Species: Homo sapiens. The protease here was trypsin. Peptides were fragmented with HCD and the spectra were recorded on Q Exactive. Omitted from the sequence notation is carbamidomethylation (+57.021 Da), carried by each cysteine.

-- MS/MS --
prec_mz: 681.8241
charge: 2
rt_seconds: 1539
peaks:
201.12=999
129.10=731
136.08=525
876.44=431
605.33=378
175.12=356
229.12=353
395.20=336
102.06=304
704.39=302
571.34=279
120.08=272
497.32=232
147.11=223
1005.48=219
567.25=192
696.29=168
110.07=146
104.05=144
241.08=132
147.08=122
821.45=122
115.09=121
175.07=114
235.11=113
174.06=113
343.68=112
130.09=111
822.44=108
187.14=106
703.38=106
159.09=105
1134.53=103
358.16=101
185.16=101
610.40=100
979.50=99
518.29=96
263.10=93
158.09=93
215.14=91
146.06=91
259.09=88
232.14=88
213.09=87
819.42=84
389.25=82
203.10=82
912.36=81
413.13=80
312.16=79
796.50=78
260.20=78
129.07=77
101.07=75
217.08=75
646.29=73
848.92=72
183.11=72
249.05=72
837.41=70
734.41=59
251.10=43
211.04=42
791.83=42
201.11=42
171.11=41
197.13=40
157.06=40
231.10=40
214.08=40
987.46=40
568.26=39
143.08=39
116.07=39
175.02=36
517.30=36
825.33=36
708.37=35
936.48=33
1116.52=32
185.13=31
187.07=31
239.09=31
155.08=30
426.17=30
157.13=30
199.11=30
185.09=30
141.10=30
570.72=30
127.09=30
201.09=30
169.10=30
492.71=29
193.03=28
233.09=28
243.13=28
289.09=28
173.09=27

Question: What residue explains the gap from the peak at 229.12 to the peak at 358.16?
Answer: The spacing of 129.04 matches glutamate (E), whose residue mass is 129.04.

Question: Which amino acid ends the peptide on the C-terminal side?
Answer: Arginine [R].

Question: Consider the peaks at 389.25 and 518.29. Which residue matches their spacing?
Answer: gap=129.04; residue=glutamate (E); residue mass=129.04

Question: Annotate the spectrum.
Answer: 201.12 [a2] | 876.44 [y8] | 605.33 [y5] | 175.12 [y1] | 229.12 [b2] | 102.06 [immonium E] | 704.39 [y6] | 1005.48 [y9] | 1134.53 [y10] | 358.16 [b3] | 518.29 [y4] | 158.09 [y1-NH3] | 819.42 [y7] | 389.25 [y3] | 987.46 [y9-H2O] | 1116.52 [y10-H2O]

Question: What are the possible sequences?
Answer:
1) DLEQ[Deamidated]GDVSETIR, 0.99

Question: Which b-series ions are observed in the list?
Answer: b2 and b3.

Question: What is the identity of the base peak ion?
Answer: At m/z 201.12: a2, corresponding to the first 2 residues (DL), charge 1+, minus CO.

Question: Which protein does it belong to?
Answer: DNA ligase 3 (LIG3, P49916), residues 344 to 355.

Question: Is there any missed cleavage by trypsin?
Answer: There are none.